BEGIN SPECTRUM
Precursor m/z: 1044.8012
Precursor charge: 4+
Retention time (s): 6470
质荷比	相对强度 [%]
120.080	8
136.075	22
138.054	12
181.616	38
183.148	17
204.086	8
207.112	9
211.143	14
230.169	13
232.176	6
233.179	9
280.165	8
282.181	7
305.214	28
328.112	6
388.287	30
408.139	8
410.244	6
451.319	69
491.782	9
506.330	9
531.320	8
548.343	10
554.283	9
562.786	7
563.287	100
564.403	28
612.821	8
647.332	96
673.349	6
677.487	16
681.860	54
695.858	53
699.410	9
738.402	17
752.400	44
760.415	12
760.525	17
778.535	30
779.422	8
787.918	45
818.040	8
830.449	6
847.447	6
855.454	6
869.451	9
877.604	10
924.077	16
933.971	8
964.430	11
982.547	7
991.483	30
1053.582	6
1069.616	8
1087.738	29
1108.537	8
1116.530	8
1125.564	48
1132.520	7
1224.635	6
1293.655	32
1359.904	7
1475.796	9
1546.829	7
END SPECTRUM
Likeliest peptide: (tmtpro)-SRPAMYDVS(ph)PIAYEDYSPDDK(tmtpro)PLVTLIK(tmtpro) (0.99)
Modifications: a TMTpro tag on the N-terminus, phosphorylation on S9, a TMTpro tag on K21 and a TMTpro tag on K28
Calculated monoisotopic mass: 4175.1723 Da
Neutral mass: 4175.176 Da
Residues the ladder does not order: S1-R2, P3-D7, S9-S17, P18-D19, P22-L23
Assignments: 136.075 [Imm-Y] | 183.148 [internal PI-CO] | 211.143 [internal PI] | 282.181 [internal PIA] | 305.214 [whole tag] | 328.112 [internal PDD] | 408.139 [internal YED] | 451.319 [y1] | 531.320 [b2-NH3] | 548.343 [b2] | 554.283 [b7-H2O 2+] | 563.287 [b7 2+] | 564.403 [y2] | 612.821 [b8 2+] | 647.332 [b9-H3PO4 2+] | 677.487 [y3] | 695.858 [b10-H3PO4 2+] | 699.410 [b4-NH3] | 752.400 [b11-H3PO4 2+] | 760.415 [internal PDDK(tmtpro)] | 760.525 [y8 2+] | 778.535 [y4] | 787.918 [b12-H3PO4 2+] | 818.040 [y9 2+] | 830.449 [b5-NH3] | 869.451 [b13-H3PO4 2+] | 877.604 [y5] | 924.077 [y11 2+] | 933.971 [b14-H3PO4 2+] | 991.483 [b15-H3PO4 2+] | 1087.738 [y7] | 1108.537 [b7-NH3] | 1116.530 [b17-H3PO4 2+] | 1125.564 [b7] | 1224.635 [b8] | 1293.655 [b9-H3PO4]

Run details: The sample under study is from Homo sapiens. Experimental condition: strain: RPE1; material: cells; tmt mix: wild type and Cdh1 mutant, barasertib and untreated. Protease for the digest: trypsin. Mass spectrometer Orbitrap Eclipse, fragmentation HCD.